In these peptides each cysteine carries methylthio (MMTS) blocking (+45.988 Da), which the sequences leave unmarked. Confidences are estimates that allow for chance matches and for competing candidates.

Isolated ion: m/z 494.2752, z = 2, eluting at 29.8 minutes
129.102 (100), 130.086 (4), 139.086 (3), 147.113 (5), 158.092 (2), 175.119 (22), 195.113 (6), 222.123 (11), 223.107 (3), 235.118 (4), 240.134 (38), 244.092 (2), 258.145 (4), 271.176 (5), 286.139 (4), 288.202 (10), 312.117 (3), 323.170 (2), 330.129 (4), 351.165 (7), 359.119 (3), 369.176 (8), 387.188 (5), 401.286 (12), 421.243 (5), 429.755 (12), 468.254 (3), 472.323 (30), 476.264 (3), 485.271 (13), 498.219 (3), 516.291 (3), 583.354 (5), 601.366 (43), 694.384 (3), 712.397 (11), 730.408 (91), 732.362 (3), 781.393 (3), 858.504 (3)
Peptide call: EKEEALLR
P(correct): 99%
Chemical formula: C42H74N12O15
Matched intensity: 66%
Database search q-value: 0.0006
Protein: RING-type E3 ubiquitin transferase (AXG93_2318s1000, A0A176VN66)
Residues: 208-215
Taxon: Marchantia polymorpha
Order not fixed by the main ion series: none
Peak labels: {"158.092": "y1-NH3", "175.119": "y1", "240.134": "b2-H2O", "258.145": "b2", "271.176": "y2-NH3", "288.202": "y2", "312.117": "internal EEA-H2O", "330.129": "internal EEA", "369.176": "b3-H2O", "387.188": "b3", "401.286": "y3", "421.243": "y7-NH3 2+", "429.755": "y7 2+", "472.323": "y4", "485.271": "precursor-H2O 2+", "498.219": "b4-H2O", "583.354": "y5-H2O", "601.366": "y5", "712.397": "y6-H2O", "730.408": "y6", "858.504": "y7"}

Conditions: Source organism: Marchantia polymorpha. The sample was digested using trypsin. Fragment spectra were generated by HCD and measured on Orbitrap Exploris 480.